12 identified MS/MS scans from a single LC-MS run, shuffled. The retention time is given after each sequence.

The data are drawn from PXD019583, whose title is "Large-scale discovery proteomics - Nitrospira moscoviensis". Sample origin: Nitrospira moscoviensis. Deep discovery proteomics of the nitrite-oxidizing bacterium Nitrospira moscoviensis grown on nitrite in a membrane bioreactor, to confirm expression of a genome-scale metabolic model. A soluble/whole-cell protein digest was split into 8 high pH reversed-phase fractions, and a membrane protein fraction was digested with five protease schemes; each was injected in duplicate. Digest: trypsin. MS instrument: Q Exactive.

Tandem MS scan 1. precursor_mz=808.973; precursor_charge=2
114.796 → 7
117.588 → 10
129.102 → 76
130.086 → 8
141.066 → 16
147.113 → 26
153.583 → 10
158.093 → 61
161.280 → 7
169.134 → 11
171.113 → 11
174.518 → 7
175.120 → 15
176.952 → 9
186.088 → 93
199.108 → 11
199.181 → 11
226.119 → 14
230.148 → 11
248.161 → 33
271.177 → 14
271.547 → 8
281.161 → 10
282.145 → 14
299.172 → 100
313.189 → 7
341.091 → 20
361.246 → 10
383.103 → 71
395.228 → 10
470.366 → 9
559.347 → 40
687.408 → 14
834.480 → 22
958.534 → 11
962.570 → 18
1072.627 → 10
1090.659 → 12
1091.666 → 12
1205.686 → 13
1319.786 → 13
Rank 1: NAILDKKFGAPTITK
Confidence: firm, 99%
Peak assignments: 129.102 y1-H2O, 130.086 y1-NH3, 147.113 y1, 158.093 a2, 171.113 int PT-CO, 186.088 b2, 199.108 int PT, 226.119 int GAP, 230.148 y2-H2O, 248.161 y2, 271.177 a3, 281.161 b3-H2O, 282.145 b3-NH3, 299.172 b3, 361.246 y3, 395.228 b4-NH3, 559.347 y5, 687.408 y7, 834.480 y8, 962.570 y9, 1090.659 y10, 1091.666 y10 M+1, 1205.686 y11
RT: 18.2 min

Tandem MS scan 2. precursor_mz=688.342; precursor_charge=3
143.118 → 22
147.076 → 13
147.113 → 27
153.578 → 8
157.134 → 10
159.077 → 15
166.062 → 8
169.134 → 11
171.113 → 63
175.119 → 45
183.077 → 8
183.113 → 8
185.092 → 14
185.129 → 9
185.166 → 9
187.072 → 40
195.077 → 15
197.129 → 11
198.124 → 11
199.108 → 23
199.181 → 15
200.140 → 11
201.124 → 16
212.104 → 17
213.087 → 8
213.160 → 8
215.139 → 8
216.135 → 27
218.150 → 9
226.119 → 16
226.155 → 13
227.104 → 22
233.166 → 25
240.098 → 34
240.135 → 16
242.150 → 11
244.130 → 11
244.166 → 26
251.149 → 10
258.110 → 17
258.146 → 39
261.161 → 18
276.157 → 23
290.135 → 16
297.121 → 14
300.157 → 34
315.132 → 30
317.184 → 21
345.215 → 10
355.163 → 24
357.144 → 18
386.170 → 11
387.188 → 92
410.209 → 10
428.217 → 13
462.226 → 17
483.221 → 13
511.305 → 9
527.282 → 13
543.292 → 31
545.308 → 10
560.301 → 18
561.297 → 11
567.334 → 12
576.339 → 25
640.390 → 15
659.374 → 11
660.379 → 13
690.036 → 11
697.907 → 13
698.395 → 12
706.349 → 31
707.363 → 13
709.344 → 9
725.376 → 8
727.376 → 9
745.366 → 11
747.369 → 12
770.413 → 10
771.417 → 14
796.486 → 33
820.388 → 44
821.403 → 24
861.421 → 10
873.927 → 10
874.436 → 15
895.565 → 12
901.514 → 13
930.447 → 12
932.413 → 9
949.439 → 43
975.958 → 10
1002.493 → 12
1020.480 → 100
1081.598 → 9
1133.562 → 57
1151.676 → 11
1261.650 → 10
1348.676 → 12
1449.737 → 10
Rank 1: LGEQADTSKLAENYRPPSS
Confidence: firm, 99%
Peak assignments: 143.118 a2, 171.113 b2, 290.135 y3, 297.121 int GEQ-H2O, 300.157 b3, 315.132 int GEQ, 317.184 int TSK, 386.170 int GEQA, 387.188 y4, 410.209 b4-H2O, 428.217 b4, 543.292 y5, 706.349 y6, 725.376 y13++, 820.388 y7, 873.927 y16-NH3++, 874.436 y16-NH3++ M+1, 930.447 b9, 932.413 y8-NH3, 949.439 y8, 1020.480 y9, 1133.562 y10, 1261.650 y11, 1348.676 y12, 1449.737 y13
RT: 20.2 min

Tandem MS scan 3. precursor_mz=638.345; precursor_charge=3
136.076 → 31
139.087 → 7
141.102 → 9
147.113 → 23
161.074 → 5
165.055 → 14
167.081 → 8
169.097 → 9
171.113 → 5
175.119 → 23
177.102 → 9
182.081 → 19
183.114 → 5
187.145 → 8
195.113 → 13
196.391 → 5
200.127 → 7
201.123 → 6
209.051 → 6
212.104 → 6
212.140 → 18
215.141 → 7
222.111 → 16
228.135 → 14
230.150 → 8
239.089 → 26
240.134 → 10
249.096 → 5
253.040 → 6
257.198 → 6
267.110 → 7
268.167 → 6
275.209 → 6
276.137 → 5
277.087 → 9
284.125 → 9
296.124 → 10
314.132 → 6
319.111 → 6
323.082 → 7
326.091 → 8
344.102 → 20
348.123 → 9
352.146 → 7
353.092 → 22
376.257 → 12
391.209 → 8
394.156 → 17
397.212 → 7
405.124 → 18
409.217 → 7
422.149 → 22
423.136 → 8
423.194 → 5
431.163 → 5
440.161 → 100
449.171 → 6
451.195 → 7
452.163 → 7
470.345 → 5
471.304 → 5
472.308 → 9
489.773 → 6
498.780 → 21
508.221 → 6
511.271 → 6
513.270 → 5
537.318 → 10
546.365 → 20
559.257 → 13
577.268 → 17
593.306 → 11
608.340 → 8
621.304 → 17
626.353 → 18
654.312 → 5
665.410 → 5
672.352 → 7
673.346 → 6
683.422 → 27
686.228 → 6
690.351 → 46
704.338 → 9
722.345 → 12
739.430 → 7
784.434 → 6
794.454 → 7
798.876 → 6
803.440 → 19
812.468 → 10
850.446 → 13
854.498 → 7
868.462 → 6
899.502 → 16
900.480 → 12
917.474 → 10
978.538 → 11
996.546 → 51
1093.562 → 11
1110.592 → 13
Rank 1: KM[Oxidation]EATLLNPSEHGLTKK
Confidence: firm, 99%
Peak assignments: 147.113 y1, 212.140 b2-CH4SO, 257.198 y2-H2O, 275.209 y2, 276.137 b2, 348.123 int M[Oxidation]EA, 376.257 y3, 409.217 int HGLT, 449.171 int M[Oxidation]EAT, 451.195 int PSEH, 472.308 y4-NH3, 489.773 y9-H2O++, 498.780 y9++, 513.270 b5-CH4SO, 546.365 y5, 559.257 b5-H2O, 577.268 b5, 621.304 int PSEHGL, 626.353 b6-CH4SO, 665.410 y6-H2O, 683.422 y6, 690.351 b6, 704.338 b13-NH3++, 794.454 y7-H2O, 803.440 b7, 812.468 y7, 899.502 y8, 917.474 b8, 978.538 y9-H2O, 996.546 y9, 1093.562 y10-NH3, 1110.592 y10
RT: 11.9 min

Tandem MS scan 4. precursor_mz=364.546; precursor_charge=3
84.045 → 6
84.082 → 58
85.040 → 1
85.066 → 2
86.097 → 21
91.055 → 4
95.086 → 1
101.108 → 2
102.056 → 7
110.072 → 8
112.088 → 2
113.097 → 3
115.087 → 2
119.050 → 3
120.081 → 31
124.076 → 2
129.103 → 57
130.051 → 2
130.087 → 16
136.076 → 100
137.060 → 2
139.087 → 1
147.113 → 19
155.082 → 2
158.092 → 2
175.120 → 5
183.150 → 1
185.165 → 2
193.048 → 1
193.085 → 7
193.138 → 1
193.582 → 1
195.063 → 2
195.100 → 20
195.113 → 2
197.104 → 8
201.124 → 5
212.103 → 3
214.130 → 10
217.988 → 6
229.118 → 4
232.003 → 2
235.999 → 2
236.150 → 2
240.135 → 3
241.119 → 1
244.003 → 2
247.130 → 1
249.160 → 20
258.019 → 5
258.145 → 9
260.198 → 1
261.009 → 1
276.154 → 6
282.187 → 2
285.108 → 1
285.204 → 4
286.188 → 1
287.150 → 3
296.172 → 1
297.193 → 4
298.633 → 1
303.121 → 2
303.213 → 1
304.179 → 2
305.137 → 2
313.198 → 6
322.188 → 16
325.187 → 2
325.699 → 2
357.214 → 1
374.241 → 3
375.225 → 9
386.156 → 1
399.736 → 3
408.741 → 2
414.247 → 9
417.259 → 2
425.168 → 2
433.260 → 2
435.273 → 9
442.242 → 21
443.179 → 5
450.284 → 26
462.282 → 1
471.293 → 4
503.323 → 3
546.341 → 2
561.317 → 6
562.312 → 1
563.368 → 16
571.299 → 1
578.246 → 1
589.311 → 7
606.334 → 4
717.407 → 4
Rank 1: GRVEFKVEK
Confidence: firm, 99%
Peak assignments: 84.045 E-H2O immonium, 84.082 K-NH3 immonium, 101.108 K immonium, 102.056 E immonium, 112.088 R-NH3 immonium, 120.081 F immonium, 129.103 y1-H2O, 130.087 y1-NH3, 147.113 y1, 197.104 b2-NH3, 214.130 b2, 258.145 y2-H2O, 276.154 y2, 285.204 a3, 296.172 b3-NH3, 313.198 b3, 325.699 y5++, 357.214 y3-H2O, 375.225 y3, 399.736 b7-H2O++, 408.741 b7++, 414.247 a4, 442.242 b4, 503.323 y4, 561.317 a5, 571.299 b5-H2O, 589.311 b5, 717.407 b6
RT: 9.2 min

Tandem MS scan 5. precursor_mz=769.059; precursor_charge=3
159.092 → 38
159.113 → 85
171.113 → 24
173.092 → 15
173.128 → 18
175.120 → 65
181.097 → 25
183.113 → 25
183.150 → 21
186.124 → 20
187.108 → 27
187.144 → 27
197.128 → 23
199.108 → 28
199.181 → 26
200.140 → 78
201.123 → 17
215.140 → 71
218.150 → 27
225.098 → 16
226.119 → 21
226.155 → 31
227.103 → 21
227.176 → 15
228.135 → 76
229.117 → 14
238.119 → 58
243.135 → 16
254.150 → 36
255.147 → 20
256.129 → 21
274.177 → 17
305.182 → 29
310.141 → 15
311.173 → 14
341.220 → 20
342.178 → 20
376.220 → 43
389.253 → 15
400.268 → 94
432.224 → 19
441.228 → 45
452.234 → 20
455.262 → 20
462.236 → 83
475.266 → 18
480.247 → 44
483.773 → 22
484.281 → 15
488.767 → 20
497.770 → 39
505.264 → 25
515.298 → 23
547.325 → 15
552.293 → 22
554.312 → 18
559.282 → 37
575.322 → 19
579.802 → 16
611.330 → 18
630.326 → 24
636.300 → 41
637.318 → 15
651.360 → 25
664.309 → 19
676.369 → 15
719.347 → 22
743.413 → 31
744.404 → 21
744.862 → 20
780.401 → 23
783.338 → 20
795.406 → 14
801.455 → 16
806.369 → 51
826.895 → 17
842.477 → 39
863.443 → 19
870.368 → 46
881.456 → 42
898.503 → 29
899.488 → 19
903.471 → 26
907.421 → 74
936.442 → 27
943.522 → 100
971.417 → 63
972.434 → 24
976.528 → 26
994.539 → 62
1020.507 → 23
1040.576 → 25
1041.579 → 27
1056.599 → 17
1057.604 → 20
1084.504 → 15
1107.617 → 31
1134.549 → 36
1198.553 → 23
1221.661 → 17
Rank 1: AKGASHVETLINLTSM[Oxidation]MEASAK
Confidence: good, 85%
Lower-ranked matches: AKGASHVETLINLTSMM[Oxidation]EASAK - speculative, 10%
The doubt is over which residue is modified.
Peak assignments (top candidate): 183.113 b2-NH3, 200.140 b2, 201.123 y2-NH3, 218.150 y2, 305.182 y3, 310.141 y6-NH3++, 311.173 b4-NH3, 341.220 int LIN, 376.220 y4, 432.224 b9-H2O++, 441.228 b9++, 488.767 b10-H2O++, 497.770 b10++, 505.264 y5, 552.293 b6, 554.312 b11++, 611.330 b12++, 636.300 y6, 651.360 b7, 780.401 b8, 783.338 y7, 806.369 y8-CH4SO, 863.443 b9-H2O, 870.368 y8, 881.456 b9, 907.421 y9-CH4SO, 971.417 y9, 976.528 b10-H2O, 994.539 b10, 1020.507 y10-CH4SO, 1084.504 y10, 1107.617 b11, 1134.549 y11-CH4SO, 1198.553 y11, 1221.661 b12
RT: 26.9 min

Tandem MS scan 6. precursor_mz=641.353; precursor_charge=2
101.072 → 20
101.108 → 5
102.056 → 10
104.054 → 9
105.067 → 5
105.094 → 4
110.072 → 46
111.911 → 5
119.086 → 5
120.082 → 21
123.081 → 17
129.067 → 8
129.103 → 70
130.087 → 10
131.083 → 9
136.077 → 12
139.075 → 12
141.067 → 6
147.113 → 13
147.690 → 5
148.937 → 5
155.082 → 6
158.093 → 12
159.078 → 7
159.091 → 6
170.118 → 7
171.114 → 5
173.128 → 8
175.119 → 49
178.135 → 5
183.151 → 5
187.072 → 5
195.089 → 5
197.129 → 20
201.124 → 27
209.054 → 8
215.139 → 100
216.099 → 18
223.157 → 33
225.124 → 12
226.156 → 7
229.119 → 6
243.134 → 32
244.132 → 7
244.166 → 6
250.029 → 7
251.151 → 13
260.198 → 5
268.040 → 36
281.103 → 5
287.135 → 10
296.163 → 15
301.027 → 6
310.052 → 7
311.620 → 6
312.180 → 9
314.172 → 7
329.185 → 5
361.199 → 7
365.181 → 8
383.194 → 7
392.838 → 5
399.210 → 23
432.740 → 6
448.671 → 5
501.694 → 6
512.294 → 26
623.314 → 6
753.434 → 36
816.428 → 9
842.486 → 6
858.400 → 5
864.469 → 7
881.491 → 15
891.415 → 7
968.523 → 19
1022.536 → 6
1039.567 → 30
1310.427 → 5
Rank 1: EIASQLQLSHR
Confidence: firm, 99%
Peak assignments: 101.072 Q immonium, 102.056 a1, 110.072 H immonium, 131.083 int AS-CO, 141.067 int AS-H2O, 158.093 y1-NH3, 159.078 int AS, 173.128 int LS-CO, 175.119 y1, 201.124 int LS, 215.139 a2, 216.099 int SQ, 225.124 b2-H2O, 243.134 b2, 287.135 int ASQ, 296.163 b3-H2O, 312.180 y2, 314.172 b3, 329.185 int SQL, 383.194 b4-H2O, 399.210 y3, 432.740 y7-NH3++, 512.294 y4, 753.434 y6, 864.469 y7-NH3, 881.491 y7, 968.523 y8, 1022.536 y9-NH3, 1039.567 y9
RT: 14.9 min

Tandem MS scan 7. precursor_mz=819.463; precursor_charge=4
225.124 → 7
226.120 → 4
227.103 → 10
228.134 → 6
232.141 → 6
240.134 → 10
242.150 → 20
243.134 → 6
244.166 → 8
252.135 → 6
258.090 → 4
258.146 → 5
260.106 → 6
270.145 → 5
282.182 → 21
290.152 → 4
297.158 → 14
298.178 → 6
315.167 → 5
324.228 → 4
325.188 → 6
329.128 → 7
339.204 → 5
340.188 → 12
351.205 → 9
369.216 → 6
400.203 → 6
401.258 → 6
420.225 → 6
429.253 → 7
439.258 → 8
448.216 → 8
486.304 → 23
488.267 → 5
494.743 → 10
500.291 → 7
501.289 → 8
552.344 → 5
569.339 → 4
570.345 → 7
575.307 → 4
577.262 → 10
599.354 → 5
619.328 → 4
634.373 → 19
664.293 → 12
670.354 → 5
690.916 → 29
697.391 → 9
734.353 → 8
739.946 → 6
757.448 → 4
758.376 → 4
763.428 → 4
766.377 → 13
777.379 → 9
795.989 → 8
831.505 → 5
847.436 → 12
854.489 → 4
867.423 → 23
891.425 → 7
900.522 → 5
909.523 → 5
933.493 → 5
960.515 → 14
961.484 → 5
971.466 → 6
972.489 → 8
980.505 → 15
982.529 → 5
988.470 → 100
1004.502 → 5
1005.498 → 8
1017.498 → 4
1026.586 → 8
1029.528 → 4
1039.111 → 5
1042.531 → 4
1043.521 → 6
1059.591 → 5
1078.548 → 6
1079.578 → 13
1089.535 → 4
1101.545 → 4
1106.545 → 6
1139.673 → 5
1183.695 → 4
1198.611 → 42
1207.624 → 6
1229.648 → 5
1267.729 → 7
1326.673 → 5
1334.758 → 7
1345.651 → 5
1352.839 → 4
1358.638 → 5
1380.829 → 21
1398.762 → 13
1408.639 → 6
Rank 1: LKDGTRIEILQLPLASSLQPIPNLSESEGR
Confidence: good, 90%
Peak assignments: 232.141 y2, 258.146 b5++, 282.182 int PLA, 297.158 int NLS-H2O, 315.167 int NLS, 324.228 int LPL, 325.188 int IPN, 339.204 b3-H2O, 340.188 b3-NH3, 369.216 int PLAS, 448.216 y4, 494.743 y9++, 570.345 b10++, 577.262 y5, 634.373 b11++, 664.293 y6, 690.916 b12++, 777.379 y7, 795.989 b14++, 831.505 b15++, 891.425 y8, 909.523 b17-H2O++, 988.470 y9, 1026.586 b9, 1039.111 b19++, 1101.545 y10, 1139.673 b10, 1183.695 b22-H2O++, 1198.611 y11, 1267.729 b11, 1326.673 y12, 1352.839 a12, 1380.829 b12
RT: 35.7 min

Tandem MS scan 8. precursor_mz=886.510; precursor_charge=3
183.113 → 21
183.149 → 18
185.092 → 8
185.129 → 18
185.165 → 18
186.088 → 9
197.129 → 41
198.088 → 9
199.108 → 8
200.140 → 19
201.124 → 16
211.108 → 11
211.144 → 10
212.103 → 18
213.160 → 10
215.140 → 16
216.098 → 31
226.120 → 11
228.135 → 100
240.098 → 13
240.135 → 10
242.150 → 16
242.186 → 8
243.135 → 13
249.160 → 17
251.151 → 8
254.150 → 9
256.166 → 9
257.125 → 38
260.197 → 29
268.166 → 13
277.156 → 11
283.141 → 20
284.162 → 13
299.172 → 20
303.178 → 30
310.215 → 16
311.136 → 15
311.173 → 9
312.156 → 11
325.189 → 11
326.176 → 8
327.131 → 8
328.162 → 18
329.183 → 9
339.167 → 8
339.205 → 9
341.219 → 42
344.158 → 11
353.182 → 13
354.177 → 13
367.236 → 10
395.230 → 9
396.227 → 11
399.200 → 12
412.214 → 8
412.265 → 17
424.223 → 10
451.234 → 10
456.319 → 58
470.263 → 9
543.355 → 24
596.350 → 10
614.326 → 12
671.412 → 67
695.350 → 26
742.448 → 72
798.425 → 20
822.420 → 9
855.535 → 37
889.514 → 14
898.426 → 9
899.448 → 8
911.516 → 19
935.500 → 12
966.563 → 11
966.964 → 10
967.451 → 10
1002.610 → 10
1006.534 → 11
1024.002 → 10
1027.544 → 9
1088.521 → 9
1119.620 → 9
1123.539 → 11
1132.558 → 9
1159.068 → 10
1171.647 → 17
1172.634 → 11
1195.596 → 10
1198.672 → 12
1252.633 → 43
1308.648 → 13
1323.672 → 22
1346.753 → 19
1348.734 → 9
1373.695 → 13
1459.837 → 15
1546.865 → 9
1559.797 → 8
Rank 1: LNLALNLHLSQELSQQLAGASPVIK
Confidence: firm, 99%
Peak assignments: 198.088 int GAS-H2O, 200.140 a2, 211.108 b2-NH3, 216.098 int GAS, 228.135 b2, 242.150 int LAG, 242.186 y2-H2O, 260.197 y2, 284.162 int SPV, 299.172 int NLA, 310.215 int PVI, 311.173 int LSQ-H2O, 329.183 int LSQ, 341.219 b3, 344.158 int SQQ, 395.230 b4-NH3, 456.319 y4, 543.355 y5, 671.412 y7, 742.448 y8, 855.535 y9, 889.514 b8, 966.563 y10-NH3, 1002.610 b9, 1198.672 y12, 1346.753 b12, 1459.837 b13, 1546.865 b14
RT: 37.4 min

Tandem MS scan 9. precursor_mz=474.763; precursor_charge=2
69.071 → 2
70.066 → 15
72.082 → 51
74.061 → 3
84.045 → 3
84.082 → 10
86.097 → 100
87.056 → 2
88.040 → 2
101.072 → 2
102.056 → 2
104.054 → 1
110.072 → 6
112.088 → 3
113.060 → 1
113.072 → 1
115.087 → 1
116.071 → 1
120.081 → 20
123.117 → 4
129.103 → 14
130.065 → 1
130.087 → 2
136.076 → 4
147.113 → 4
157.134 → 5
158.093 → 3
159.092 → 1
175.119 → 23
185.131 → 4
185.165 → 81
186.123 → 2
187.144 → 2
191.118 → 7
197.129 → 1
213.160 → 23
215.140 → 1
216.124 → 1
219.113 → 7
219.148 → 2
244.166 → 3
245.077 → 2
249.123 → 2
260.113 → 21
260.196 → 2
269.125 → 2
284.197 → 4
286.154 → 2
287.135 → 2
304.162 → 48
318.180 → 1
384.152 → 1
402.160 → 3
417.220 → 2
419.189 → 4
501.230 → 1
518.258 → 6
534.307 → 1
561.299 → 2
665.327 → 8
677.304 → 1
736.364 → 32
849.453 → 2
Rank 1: VIAFVDER
Confidence: firm, 99%
Peak assignments: 72.082 V immonium, 84.045 E-H2O immonium, 86.097 L/I immonium, 88.040 D immonium, 102.056 E immonium, 112.088 R-NH3 immonium, 120.081 F immonium, 157.134 int IA-CO, 158.093 y1-NH3, 175.119 y1, 185.131 int IA, 185.165 a2, 191.118 int AF-CO, 213.160 b2, 219.113 int AF, 245.077 int DE, 284.197 b3, 286.154 y2-H2O, 287.135 y2-NH3, 304.162 y2, 318.180 int AFV, 402.160 y3-NH3, 419.189 y3, 501.230 y4-NH3, 518.258 y4, 665.327 y5, 736.364 y6, 849.453 y7
RT: 18.7 min

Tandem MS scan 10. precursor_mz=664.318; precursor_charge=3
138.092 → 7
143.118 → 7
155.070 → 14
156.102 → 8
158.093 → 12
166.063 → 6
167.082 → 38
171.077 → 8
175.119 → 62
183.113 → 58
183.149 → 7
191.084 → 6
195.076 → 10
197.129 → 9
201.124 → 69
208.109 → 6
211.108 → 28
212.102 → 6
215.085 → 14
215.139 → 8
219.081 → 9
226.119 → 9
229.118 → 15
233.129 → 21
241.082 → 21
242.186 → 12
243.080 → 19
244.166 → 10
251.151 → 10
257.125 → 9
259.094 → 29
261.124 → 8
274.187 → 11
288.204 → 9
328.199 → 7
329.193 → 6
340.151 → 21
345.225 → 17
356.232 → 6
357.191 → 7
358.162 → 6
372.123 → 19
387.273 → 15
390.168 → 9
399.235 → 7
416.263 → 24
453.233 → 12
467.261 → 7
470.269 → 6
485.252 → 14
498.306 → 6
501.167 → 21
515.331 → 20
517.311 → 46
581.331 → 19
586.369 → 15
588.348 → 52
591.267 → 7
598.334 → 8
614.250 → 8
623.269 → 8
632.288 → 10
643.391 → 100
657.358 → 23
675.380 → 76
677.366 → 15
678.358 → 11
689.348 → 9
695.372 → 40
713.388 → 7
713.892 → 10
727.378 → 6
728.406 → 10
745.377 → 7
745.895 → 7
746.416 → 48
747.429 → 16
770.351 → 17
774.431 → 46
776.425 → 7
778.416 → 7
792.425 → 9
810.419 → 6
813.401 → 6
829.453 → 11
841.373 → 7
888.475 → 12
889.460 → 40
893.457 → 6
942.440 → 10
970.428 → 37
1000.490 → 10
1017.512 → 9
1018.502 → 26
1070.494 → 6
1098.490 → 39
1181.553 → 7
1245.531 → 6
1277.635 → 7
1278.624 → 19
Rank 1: [Gln->pyro-Glu]-QMEEIRAEQM[Oxidation]ASATAGLR
Confidence: firm, 99%
Peak assignments: 158.093 y1-NH3, 175.119 y1, 215.085 a2, 243.080 b2, 288.204 y2, 328.199 y3-NH3, 345.225 y3, 357.191 int RAE, 372.123 b3, 399.235 y4-NH3, 416.263 y4, 470.269 int EIRA, 501.167 b4, 517.311 y5, 588.348 y6, 614.250 b5, 623.269 b10++, 675.380 y7, 689.348 y13++, 713.892 y14-CH4SO++, 728.406 y8-H2O, 745.895 y14++, 746.416 y8, 770.351 b6, 778.416 y15-CH4SO++, 810.419 y15++, 829.453 y9-CH4SO, 893.457 y9, 942.440 a8, 970.428 b8, 1070.494 a9, 1098.490 b9, 1245.531 b10
Likely interfering peptide: EVELKNPYENMGAQLVR, charge 3, m/z 664.01; its peaks: 229.118 b2, 274.187 y2, 358.162 b3, 387.273 y3, 515.331 y4, 586.369 y5, 643.391 y6, 713.388 b6, 774.431 y7, 888.475 y8, 1017.512 y9, 1277.635 y11
RT: 26.9 min

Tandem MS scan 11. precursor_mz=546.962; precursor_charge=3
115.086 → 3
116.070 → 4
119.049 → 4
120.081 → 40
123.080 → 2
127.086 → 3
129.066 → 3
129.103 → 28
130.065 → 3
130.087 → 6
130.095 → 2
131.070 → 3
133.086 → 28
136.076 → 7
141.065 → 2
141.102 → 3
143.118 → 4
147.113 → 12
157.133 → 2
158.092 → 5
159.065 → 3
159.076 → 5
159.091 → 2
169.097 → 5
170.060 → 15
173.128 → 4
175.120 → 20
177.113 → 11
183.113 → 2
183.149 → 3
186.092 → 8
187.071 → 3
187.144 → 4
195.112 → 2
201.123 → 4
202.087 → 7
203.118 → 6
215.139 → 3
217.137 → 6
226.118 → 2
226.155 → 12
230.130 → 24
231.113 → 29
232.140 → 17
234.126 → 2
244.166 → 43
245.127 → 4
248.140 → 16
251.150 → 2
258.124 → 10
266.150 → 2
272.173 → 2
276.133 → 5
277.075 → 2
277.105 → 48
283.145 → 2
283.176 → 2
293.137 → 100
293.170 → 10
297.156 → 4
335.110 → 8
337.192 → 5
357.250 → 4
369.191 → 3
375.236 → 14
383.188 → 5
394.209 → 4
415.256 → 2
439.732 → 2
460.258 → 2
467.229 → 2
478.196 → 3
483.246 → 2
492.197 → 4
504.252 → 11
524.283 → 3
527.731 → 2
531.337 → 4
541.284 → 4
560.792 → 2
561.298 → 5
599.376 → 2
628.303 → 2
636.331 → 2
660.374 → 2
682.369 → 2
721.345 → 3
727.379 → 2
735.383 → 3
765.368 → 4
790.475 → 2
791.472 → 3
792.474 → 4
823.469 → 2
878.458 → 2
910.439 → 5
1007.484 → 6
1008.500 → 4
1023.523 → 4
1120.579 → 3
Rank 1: QFPPAQFSHLEIPK
Confidence: firm, 99%
Peak assignments: 120.081 F immonium, 129.103 y1-H2O, 130.087 y1-NH3, 147.113 y1, 226.155 y2-H2O, 244.166 y2, 248.140 a2, 258.124 b2-H2O, 276.133 b2, 357.250 y3, 599.376 y5, 682.369 y12++, 823.469 y7
RT: 29.5 min

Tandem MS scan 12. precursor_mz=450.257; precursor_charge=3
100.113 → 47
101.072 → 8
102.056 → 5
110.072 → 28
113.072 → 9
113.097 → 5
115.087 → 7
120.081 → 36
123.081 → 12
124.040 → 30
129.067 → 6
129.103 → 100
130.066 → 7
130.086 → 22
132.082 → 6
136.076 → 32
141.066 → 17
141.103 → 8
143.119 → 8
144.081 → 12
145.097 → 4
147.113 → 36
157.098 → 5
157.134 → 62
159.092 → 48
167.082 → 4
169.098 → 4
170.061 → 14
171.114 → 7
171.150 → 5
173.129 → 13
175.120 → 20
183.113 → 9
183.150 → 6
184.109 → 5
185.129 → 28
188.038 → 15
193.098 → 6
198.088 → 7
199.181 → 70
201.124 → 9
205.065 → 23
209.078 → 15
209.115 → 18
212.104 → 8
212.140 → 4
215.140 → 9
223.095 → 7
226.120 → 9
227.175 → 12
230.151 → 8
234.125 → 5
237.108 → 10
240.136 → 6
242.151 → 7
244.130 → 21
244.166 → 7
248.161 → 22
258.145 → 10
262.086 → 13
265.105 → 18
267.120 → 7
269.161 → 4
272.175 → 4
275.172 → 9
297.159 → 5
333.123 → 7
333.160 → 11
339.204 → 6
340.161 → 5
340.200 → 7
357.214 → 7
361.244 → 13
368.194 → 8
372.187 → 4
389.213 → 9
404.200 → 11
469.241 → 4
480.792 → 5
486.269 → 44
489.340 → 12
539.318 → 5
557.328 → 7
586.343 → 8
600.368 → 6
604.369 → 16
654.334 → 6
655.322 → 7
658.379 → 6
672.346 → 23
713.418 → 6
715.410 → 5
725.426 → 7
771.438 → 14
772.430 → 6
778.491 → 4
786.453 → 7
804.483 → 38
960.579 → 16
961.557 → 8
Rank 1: LAGM[Oxidation]GVSIDKLTK
Confidence: firm, 99%
Peak assignments: 129.103 y1-H2O, 130.086 y1-NH3, 147.113 y1, 157.134 a2, 185.129 b2, 226.120 int GVS-H2O, 230.151 y2-H2O, 242.151 b3, 244.130 int GVS, 248.161 y2, 262.086 int GM[Oxidation]G, 333.123 int AGM[Oxidation]G, 357.214 int IDK, 361.244 y3, 480.792 y9++, 489.340 y4, 604.369 y5, 804.483 y7, 960.579 y9
RT: 17.0 min